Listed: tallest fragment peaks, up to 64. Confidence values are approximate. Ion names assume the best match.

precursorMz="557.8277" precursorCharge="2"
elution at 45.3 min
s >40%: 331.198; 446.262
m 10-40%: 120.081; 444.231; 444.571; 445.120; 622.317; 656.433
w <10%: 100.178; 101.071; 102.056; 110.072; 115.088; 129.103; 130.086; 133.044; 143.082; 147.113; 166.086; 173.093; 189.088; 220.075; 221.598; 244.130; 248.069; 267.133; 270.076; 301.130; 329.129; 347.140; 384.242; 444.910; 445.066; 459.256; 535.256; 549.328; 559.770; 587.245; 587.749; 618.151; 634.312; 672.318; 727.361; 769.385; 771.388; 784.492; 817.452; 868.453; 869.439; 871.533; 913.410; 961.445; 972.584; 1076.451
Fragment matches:
- imm(Q), 101.071
- a2, 115.088
- y1-H2O, 129.103
- y1-NH3, 130.086
- b2, 143.082
- y1, 147.113
- b3, 244.130
- y3, 331.198
- y7-NH3²⁺, 384.242
- y6, 656.433
- y7, 784.492
- y8, 871.533
- y9, 972.584
Proposed peptides:
* AATSQVLLPSK (99%)
Modifications: none; Elemental formula: C49H87N13O16; Calculated mass: 1113.6394 Da; Mass error: +1.3 ppm; Intensity explained: 27%; Termini: one end was not made by the enzyme

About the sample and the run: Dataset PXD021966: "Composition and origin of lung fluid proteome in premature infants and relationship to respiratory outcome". The sample originates from Homo sapiens. The sample: material: tracheal aspirate; clinical group: intubated premature infant with lung injury. The sample was digested using trypsin. Data were collected with HCD fragmentation on Q Exactive.